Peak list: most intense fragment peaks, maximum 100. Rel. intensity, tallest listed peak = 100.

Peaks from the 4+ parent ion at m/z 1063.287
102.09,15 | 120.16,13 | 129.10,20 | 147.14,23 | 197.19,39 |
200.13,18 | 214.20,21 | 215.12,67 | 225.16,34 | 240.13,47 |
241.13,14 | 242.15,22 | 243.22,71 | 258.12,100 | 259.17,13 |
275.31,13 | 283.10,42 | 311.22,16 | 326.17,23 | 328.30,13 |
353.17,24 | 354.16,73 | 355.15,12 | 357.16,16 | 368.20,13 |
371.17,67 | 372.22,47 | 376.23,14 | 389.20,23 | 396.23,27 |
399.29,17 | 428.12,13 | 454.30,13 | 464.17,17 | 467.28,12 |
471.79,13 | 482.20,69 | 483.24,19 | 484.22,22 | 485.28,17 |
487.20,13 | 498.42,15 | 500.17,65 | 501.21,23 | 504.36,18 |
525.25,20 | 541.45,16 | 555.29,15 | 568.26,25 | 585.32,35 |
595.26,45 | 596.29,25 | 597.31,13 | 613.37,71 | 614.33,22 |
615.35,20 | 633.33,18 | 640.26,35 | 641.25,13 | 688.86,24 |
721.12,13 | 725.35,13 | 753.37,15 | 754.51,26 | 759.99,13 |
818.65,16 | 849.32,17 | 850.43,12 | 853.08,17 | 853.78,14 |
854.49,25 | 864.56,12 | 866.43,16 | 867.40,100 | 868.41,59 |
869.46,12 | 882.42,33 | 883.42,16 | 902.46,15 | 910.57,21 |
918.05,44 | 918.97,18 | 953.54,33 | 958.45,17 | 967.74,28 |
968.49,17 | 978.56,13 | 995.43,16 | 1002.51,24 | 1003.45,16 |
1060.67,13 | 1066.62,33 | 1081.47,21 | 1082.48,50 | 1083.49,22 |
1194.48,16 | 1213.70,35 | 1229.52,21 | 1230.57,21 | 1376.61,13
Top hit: ELEQLPGQLEDLEAKLEALQAQVADAAFFSQPHEQTQK
How sure: high
Calculated monoisotopic mass: 4249.1179 Da
Intensity explained: 45%
Bonds covered: 17 of 37
Precursor neutral mass: 4249.119 Da
Order not shown by the fragments: E1-L2, E3-Q4, P6-E17, A18-L19, Q20-Q22, V23-D25, P32-H33
Ions assigned: 102.09 a_1 | 120.16 immonium F | 129.10 y_1-H2O | 147.14 y_1 | 215.12 a_2 | 225.16 b_2-H2O | 243.22 b_2 | 258.12 y_2-NH3 | 275.31 y_2 | 354.16 b_3-H2O | 355.15 b_3-H2O 13C | 376.23 y_3 | 482.20 b_4-H2O | 498.42 y_8²⁺ | 500.17 b_4 | 501.21 b_4 13C | 504.36 y_4 | 613.37 b_5 | 614.33 b_5 13C | 633.33 y_5 | 688.86 y_11²⁺ | 753.37 y_6-NH3 | 759.99 y_13²⁺ | 853.08 y_15²⁺ or y_23³⁺ | 867.40 y_7 | 868.41 y_7 13C | 902.46 y_16²⁺ | 968.49 b_17²⁺ | 995.43 y_8 | 1060.67 b_19²⁺ | 1082.48 y_9 | 1083.49 y_9 13C | 1213.70 y_33³⁺ or y_22-H2O²⁺ | 1229.52 y_10 | 1376.61 y_11

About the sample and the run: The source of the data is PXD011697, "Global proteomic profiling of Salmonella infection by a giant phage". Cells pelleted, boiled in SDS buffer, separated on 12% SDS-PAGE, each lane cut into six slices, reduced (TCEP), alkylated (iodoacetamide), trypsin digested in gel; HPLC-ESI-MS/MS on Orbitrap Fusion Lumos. Conditions of this sample: organism: Salmonella enterica serovar Typhimurium; material: cells; medium: M9CA medium with glucose. Cleaved with trypsin. Data were collected on Orbitrap Fusion Lumos. The fragment scans are low resolution (about ±0.5 m/z).